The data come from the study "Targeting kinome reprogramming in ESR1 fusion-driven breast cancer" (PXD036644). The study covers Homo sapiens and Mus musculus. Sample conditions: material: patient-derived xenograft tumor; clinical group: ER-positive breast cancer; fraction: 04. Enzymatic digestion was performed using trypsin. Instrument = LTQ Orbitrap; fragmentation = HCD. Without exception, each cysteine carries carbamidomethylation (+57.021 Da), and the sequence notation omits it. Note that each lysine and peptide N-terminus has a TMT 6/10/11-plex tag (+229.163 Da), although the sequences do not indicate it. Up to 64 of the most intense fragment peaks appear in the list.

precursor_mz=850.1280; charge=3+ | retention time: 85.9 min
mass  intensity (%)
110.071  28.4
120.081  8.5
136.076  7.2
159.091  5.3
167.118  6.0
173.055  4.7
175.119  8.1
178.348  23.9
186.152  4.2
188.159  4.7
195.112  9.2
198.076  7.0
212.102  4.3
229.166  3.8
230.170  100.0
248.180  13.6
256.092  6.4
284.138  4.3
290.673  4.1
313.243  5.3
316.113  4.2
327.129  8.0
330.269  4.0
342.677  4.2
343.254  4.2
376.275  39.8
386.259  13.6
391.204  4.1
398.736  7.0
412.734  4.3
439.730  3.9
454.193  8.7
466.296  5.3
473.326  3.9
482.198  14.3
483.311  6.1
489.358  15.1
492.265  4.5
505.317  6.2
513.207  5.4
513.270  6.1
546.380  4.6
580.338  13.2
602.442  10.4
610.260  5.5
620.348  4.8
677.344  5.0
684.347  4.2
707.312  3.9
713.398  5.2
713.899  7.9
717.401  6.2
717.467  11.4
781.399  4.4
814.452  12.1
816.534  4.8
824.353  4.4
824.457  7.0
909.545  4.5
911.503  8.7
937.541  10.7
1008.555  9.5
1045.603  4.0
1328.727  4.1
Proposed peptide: VHNPFLPTPMLPPPPPPPM[Oxidation]AR (prob. 90%)
PTMs: oxidation on M19 | Elemental formula: C117[13C]4H187N28[15N]O27S2 | Calculated monoisotopic mass: 2547.3697 Da | Matched intensity: 44% | Bond coverage: 8 of 20 | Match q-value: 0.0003 | Observed mass: 2547.362 Da
Ion assignments: 110.071 (imm(H)); 120.081 (imm(F)); 175.119 (y1); 230.170 (whole tag); 290.673 (b3(2+)); 342.677 (y6(2+)); 391.204 (y7(2+)); 412.734 (b5(2+)); 439.730 (y8(2+)); 466.296 (b2); 580.338 (b3); 620.348 (y6-CH4SO); 684.347 (y6); 717.401 (y7-CH4SO); 781.399 (y7); 814.452 (y8-CH4SO); 824.457 (b5); 909.545 (a6); 911.503 (y9-CH4SO); 937.541 (b6); 1008.555 (y10-CH4SO)